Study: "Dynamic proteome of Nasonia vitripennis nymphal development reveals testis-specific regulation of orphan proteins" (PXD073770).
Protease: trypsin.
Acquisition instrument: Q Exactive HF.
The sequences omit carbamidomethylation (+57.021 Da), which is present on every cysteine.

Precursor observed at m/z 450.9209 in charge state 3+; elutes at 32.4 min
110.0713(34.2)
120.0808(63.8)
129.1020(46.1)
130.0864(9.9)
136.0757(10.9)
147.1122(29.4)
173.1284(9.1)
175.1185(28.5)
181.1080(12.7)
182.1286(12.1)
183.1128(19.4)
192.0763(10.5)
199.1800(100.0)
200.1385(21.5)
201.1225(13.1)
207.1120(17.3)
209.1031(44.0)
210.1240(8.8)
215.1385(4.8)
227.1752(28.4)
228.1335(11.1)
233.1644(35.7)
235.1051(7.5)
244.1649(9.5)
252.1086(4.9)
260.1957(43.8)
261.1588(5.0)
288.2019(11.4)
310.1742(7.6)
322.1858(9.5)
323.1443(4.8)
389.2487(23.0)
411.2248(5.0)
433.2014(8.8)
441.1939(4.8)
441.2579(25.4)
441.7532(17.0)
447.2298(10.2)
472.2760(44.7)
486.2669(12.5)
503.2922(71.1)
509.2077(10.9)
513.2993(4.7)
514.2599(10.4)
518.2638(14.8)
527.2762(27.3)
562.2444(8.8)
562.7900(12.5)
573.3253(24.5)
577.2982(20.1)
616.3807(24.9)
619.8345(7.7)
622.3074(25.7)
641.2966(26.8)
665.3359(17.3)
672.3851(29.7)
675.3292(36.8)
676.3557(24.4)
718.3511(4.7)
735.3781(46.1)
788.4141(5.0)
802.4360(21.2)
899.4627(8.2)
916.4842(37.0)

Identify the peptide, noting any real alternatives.
LLAHNGEINTLR - 0.99

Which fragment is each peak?
110.07 (H immonium), 175.12 (y1), 199.18 (a2), 227.18 (b2), 288.20 (y2), 322.19 (internal LAH), 323.14 (internal AHN), 389.25 (y3), 486.27 (y4-NH3), 503.29 (y4), 518.26 (y9-H2O^2+), 527.28 (y9^2+), 562.79 (y10^2+), 616.38 (y5), 718.35 (b7-NH3), 735.38 (b7), 802.44 (y7), 899.46 (y8-NH3), 916.48 (y8)
Probably co-isolated: LLIEDGNK, charge 2, m/z 451.25; its peaks: 147.11 (y1), 433.20 (y4), 562.24 (y5), 675.33 (y6), 788.41 (y7)